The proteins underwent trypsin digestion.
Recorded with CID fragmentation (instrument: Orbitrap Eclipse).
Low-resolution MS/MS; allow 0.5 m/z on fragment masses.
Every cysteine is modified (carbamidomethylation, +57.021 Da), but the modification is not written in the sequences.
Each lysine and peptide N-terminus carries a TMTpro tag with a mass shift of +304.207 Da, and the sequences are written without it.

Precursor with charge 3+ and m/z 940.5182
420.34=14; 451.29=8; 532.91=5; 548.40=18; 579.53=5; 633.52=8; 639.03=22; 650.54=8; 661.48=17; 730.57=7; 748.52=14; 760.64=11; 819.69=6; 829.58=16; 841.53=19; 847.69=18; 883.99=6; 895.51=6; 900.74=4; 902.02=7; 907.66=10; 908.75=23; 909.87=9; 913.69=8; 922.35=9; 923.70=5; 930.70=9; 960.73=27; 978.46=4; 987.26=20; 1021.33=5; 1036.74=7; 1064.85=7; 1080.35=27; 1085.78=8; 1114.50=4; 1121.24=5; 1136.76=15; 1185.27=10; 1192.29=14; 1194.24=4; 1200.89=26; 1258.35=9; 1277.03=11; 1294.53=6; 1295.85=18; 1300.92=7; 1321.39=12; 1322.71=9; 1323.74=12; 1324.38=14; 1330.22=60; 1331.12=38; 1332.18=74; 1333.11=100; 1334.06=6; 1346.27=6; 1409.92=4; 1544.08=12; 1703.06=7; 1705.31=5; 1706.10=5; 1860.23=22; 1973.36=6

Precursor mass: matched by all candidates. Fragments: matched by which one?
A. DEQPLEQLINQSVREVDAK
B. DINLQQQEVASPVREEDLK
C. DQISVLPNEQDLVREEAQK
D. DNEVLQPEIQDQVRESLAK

C, peptide DQISVLPNEQDLVREEAQK. Per candidate, the matched b and y ions number 7 for A, 8 for B, 29 for C and 5 for D.

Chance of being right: 99%
Interpreted peaks:
- 579.53: y2
- 650.54: y3
- 908.75: y5
- 1064.85: y6
- 532.91: y6 2+
- 1277.03: y8
- 639.03: y8 2+
- 760.64: y10 2+
- 1860.23: y13
- 930.70: y13 2+
- 1973.36: y14
- 987.26: y14 2+
- 1036.74: y15 2+
- 1080.35: y16 2+
- 1136.76: y17 2+
- 1200.89: y18 2+
- 420.34: b1
- 548.40: b2
- 661.48: b3
- 748.52: b4
- 847.69: b5
- 960.73: b6
- 1300.92: b9
- 1544.08: b11
- 1021.33: b15 2+
- 1085.78: b16 2+
- 1121.24: b17 2+
- 1185.27: b18 2+
- 730.57: b4-H2O
- 819.69: a5
- 633.52: a3 or y3-NH3
- 909.87: y5 isotope